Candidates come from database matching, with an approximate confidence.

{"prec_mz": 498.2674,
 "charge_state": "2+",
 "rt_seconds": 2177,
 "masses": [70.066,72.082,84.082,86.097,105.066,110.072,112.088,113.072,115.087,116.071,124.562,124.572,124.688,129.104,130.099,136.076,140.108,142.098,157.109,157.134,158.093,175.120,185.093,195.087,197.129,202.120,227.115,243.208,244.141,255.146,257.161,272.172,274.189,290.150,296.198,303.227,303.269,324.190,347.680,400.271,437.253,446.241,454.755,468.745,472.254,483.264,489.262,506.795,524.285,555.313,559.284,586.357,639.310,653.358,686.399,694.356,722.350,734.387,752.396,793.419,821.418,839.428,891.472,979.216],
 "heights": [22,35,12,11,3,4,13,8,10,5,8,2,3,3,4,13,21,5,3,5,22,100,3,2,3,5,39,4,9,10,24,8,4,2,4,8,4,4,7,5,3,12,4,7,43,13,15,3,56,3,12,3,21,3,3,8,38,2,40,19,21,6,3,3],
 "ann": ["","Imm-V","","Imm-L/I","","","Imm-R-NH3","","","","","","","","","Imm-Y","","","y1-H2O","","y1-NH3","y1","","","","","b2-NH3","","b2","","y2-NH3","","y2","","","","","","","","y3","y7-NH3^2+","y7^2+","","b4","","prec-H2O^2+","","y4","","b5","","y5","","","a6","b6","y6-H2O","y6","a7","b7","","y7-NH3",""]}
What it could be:
1. SRLDSYVR | 99%
Calculated mass: 994.5196 Da
Share of listed intensity explained: 71%
Bonds covered: 7 of 7
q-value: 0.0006
Protein's organism: Homo sapiens
Precursor neutral mass: 994.520 Da
Stretches of unproven order: none

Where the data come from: The sample was taken from Homo sapiens. Conditions of this sample: strain: U2OS; material: cells (histone gel bands from total extract). Proteins were subjected to digestion with trypsin. Instrument and fragmentation method: Q Exactive HF, HCD.